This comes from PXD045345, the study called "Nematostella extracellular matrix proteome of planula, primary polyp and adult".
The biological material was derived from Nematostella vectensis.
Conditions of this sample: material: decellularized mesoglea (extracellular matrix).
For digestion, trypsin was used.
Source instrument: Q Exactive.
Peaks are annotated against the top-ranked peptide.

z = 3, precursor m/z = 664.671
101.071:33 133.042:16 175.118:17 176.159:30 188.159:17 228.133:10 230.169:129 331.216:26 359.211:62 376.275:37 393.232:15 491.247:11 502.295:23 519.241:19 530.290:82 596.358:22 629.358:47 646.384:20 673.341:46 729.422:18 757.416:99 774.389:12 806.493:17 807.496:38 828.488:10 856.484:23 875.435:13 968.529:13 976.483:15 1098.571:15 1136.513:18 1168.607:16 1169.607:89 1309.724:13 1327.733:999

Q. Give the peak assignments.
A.
175.118 → y1
673.341 → y5
774.389 → y6
875.435 → y7
976.483 → y8
1136.513 → y9
393.232 → b1
530.290 → b2
629.358 → b3
757.416 → b4
856.484 → b5
502.295 → a2
729.422 → a4
828.488 → a5
101.071 → imm. Q
133.042 → imm. C(cam)
230.169 → whole tag

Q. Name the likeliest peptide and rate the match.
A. [TMT6plex]-YHVQVC[Carbamidomethyl]TTTPC[Carbamidomethyl]QLR, probability 0.99

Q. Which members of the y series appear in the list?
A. y1, y5, y6, y7, y8 and y9.

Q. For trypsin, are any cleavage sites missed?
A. None.

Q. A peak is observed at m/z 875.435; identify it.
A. m/z 875.435 is assigned as y7, that is, the last 7 residues (TTPCQLR), charge 1+.

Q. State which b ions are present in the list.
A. b1, b2, b3, b4 and b5.